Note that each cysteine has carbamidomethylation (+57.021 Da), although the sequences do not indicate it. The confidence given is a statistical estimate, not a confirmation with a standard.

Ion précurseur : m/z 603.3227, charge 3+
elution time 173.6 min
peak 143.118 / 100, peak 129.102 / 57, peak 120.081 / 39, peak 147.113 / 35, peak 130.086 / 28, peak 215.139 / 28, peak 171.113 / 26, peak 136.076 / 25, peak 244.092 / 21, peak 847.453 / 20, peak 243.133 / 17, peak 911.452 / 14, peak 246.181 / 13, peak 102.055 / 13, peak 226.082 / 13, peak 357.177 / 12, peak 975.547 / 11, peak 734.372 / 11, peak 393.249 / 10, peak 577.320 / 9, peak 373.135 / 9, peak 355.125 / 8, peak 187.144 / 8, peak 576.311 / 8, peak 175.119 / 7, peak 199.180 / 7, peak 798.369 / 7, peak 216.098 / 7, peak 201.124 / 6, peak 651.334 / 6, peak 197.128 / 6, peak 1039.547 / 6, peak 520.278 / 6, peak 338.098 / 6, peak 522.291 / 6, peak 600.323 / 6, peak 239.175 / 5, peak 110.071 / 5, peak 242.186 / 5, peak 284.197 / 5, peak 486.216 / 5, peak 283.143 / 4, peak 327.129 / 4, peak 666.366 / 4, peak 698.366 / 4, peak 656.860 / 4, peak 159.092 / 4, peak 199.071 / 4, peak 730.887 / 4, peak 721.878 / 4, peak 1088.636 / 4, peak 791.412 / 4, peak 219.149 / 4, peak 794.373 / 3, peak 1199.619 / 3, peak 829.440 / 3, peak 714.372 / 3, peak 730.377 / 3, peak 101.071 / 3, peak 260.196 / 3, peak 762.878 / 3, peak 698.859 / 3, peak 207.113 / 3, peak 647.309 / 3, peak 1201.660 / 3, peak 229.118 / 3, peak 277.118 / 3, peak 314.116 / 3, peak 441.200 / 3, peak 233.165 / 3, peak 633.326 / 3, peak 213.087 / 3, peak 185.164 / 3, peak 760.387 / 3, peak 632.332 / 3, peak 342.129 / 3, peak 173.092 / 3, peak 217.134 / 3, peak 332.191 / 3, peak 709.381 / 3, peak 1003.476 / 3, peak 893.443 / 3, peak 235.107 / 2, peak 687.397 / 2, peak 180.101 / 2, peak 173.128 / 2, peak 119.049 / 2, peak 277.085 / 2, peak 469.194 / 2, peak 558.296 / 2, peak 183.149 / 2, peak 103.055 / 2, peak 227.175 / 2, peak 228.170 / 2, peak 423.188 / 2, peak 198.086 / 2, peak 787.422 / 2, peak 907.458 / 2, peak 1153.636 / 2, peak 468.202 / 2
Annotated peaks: {"102.06": "immonium E", "120.08": "immonium F", "129.10": "y1-H2O", "130.09": "y1-NH3", "143.12": "a2", "147.11": "y1", "171.11": "b2", "197.13": "y3++", "228.17": "y2-H2O", "246.18": "y2", "284.20": "b3", "355.13": "int(ENE-H2O)", "357.18": "int(LEN)", "373.14": "int(ENE)", "393.25": "y3", "486.22": "int(LENE)", "520.28": "y8++", "522.29": "y4", "632.33": "y10-H2O++", "633.33": "y5-H2O", "651.33": "y5", "666.37": "y11-CH4SO++", "698.37": "y11++", "730.89": "y12-CH4SO++", "734.37": "y6-CH4SO", "762.88": "y12++", "798.37": "y6", "847.45": "y7-CH4SO", "893.44": "y7-H2O", "911.45": "y7", "975.55": "y8-CH4SO", "1039.55": "y8", "1088.64": "y9-CH4SO"}
Peptide call: GLLENELKLM[Oxidation]EEFVK
Reliability: confident
Mods: oxidation on M10
Theoretical neutral mass: 1806.9437 Da
Intensity explained: 60%
Cleavages seen: 11 of 14
Taxon: Homo sapiens

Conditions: The sample analysed here came from Homo sapiens. Conditions of this sample: material: primary fibroblasts; treatment: interleukin 1-beta; extract: cytoplasmic fraction; method: Q Exactive, data-dependent, label-free. The digest was prepared with trypsin. The fragments were produced by HCD.